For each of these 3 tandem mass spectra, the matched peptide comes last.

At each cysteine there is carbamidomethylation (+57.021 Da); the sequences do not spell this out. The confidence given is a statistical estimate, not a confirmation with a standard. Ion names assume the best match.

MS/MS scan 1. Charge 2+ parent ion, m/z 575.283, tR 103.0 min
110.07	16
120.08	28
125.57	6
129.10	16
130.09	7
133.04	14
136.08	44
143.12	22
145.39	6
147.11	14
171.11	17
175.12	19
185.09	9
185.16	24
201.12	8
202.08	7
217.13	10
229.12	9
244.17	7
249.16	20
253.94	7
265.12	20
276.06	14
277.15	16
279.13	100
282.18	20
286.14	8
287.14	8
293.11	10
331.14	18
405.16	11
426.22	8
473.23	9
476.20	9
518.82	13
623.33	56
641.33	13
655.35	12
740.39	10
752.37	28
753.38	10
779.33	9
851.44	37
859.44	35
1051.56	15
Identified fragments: 279.13: y2, 171.11: b2, 286.14: b3, 740.39: b8, 143.12: a2, 136.08: immonium Y
Top hit: AVDAGLNVMPY
Confidence: high
Molecular formula: C51H80N12O16S

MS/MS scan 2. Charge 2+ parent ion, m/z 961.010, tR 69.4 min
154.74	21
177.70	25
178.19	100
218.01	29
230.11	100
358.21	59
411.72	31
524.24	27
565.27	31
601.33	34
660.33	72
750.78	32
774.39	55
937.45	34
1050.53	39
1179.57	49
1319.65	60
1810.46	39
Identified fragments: 230.11: y2, 358.21: y3, 524.24: b5, 774.39: b7, 937.45: b8, 1050.53: b9, 1179.57: b10, 1319.65: b12-H2O, 660.33: b12-H2O²⁺
Top hit: ALSDHHIYLEGTLLKPN
Confidence: fairly high
Molecular formula: C87H137N23O26

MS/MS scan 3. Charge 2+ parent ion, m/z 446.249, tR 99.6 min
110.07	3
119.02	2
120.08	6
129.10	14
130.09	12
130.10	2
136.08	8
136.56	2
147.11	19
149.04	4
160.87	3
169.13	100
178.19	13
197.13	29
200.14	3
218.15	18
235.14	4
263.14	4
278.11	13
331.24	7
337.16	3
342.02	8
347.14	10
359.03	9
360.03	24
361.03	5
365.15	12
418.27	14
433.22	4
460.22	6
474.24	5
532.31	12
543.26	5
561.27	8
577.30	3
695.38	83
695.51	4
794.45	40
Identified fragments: 147.11: y1, 218.15: y2, 331.24: y3, 418.27: y4, 532.31: y5, 695.38: y6, 794.45: y7, 197.13: b2, 474.24: b4, 561.27: b5, 129.10: y1-H2O, 130.09: y1-NH3, 200.14: y2-H2O, 543.26: b5-H2O, 169.13: a2, 235.14: VY-CO internal, 263.14: VY internal, 278.11: YN internal, 347.14: YNS-H2O internal, 365.15: YNS internal, 136.08: immonium Y
Top hit: PVYNSLAK
Confidence: high
Molecular formula: C41H66N10O12

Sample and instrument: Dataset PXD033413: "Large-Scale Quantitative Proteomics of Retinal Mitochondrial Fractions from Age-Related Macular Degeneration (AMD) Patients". Source organism: Homo sapiens. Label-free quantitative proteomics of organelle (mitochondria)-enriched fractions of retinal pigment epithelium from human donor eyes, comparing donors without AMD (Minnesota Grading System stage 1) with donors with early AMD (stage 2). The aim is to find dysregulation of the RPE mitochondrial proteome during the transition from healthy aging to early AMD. Digestion: trypsin. MS used: Orbitrap Fusion Lumos.